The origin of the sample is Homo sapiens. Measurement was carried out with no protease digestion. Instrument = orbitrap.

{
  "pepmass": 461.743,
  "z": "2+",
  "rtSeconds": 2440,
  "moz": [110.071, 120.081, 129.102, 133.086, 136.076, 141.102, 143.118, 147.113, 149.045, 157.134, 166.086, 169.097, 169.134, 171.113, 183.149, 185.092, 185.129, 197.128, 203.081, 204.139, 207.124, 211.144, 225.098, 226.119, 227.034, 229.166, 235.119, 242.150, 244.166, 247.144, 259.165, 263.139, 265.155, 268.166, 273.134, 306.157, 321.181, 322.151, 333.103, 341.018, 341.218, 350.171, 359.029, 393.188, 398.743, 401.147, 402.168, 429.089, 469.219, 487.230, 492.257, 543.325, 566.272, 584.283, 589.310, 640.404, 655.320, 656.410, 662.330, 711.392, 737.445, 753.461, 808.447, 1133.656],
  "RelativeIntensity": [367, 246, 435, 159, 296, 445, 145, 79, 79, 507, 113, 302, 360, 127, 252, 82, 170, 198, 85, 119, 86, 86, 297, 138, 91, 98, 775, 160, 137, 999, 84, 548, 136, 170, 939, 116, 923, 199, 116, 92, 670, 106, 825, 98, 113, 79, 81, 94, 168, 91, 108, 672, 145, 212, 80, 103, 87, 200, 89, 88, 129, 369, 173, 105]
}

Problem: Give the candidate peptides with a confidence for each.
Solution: APVAPHSPF
Assignment confidence: 99%

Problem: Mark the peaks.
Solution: y2+ (263.139) | a2+ (141.102) | immonium H (110.071) | b2+ (169.097) | immonium F (120.081) | y5+ (584.283) | b3+ (268.166) | y4-H2O+ (469.219) | y5-H2O+ (566.272) | y1+ (166.086) | y3+ (350.171) | y4+ (487.230) | y6+ (655.320)

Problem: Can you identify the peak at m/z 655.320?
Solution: The ion y6+ accounts for m/z 655.320: the last 6 residues (APHSPF), charge 1+.